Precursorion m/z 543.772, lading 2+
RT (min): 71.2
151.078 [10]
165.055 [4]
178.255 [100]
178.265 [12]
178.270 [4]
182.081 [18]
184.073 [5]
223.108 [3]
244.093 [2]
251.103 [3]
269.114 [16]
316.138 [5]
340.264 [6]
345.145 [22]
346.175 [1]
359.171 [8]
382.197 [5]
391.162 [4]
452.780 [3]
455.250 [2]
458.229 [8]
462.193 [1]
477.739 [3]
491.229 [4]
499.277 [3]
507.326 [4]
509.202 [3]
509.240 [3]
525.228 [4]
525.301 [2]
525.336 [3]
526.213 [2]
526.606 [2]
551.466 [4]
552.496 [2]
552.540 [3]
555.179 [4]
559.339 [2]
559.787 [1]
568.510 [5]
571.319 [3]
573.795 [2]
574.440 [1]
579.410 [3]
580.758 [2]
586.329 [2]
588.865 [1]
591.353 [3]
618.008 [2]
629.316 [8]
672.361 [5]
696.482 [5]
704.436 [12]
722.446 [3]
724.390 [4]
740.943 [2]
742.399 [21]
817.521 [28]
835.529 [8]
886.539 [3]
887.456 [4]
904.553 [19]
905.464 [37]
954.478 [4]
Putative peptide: EVGETLLYY
ID confidence: 98%
PTMs: none
Monoisotopic mass: 1085.5281 Da
Intensity explained: 27%
Bond coverage: 5 of 8
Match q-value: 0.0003
From protein: NADPH--cytochrome P450 reductase (POR, P16435)
Protein's organism: Homo sapiens
Observed mass: 1085.529 Da
Identified fragments: 182.081 [y1]; 345.145 [y2]; 458.229 [y3]; 571.319 [y4]; 629.316 [b6]; 672.361 [y5]; 724.390 [b7-H2O]; 742.399 [b7]; 887.456 [b8-H2O]; 905.464 [b8]
Probable second peptide in the scan: YSLKVLLSY, 2+, precursor 543.32. Ions: 251.103 [b2]; 269.114 [y2]; 382.197 [y3]; 591.353 [b5]; 704.436 [b6]; 722.446 [y6]; 817.521 [b7]; 835.529 [y7]; 904.553 [b8]

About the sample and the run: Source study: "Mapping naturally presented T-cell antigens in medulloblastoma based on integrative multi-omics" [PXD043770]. Taxon: Homo sapiens. The sample: material: brain tumor tissue; clinical group: medulloblastoma; extract: HLA class I immunoprecipitation (W6/32). Take into account that no protease digestion was applied to these peptides. The instrument in this experiment was Orbitrap Fusion Lumos; ions were fragmented by CID.